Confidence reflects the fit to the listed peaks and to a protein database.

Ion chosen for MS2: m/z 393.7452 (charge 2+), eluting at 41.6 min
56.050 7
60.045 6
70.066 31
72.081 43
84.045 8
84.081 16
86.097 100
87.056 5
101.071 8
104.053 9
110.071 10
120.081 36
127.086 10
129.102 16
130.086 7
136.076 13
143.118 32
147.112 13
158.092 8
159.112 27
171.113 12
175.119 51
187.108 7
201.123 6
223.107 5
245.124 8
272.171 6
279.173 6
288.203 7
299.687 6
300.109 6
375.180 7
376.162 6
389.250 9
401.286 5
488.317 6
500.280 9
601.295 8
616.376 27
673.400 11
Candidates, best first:
* LGQVTLR (confidence 0.90)
Modifications: none | Formula: C34H63N11O10 | Mass error: -0.1 ppm | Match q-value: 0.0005
Ions assigned: {"72.08": "imm V", "84.05": "imm Q-NH3", "86.10": "imm L/I", "101.07": "imm Q", "143.12": "a2", "158.09": "y1-NH3", "171.11": "b2", "175.12": "y1", "201.12": "int VT", "288.20": "y2", "299.69": "y5-H2O^2", "389.25": "y3", "488.32": "y4", "616.38": "y5", "673.40": "y6"}

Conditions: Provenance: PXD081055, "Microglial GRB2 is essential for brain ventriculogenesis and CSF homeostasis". The sample was taken from Mus musculus. Proteins were proteolysed with trypsin. Instrument: Q Exactive Plus (fragmentation by HCD).